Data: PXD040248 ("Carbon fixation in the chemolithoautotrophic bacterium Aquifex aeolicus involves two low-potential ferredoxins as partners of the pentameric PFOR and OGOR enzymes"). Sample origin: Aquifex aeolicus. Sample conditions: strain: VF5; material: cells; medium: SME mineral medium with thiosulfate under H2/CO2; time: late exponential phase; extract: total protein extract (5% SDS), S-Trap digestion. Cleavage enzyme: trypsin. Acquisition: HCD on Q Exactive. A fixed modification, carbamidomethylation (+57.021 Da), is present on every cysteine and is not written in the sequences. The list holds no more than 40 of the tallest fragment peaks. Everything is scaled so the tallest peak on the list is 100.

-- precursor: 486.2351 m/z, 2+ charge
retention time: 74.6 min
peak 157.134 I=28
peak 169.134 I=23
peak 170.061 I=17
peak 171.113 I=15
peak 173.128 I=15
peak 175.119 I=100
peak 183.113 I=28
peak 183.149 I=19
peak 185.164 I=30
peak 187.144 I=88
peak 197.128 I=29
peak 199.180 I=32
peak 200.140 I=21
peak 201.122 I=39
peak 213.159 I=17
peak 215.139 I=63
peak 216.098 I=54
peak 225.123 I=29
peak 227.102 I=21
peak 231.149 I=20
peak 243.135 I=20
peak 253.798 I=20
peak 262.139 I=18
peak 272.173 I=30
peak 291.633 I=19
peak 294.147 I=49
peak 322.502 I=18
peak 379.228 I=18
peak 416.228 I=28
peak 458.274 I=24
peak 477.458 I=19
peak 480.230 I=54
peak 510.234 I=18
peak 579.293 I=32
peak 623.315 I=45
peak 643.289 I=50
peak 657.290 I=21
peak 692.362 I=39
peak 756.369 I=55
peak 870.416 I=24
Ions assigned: 756.369 is y5; 216.098 is b2; 480.230 is y3; 643.289 is y4; 294.147 is y2; 579.293 is y4-CH4SO; 416.228 is y3-CH4SO; 870.416 is y6
Assignment: TNLYWM[+15.9949]K
Assignment confidence: confident, 99%
Molecular formula: C45H66N10O12S
Calculated monoisotopic mass: 970.4582 Da
Explained intensity: 27%
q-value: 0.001
Neutral mass: 970.456 Da
Cleavage: one end was not made by the enzyme
Residues whose order the peaks leave open: M6-K7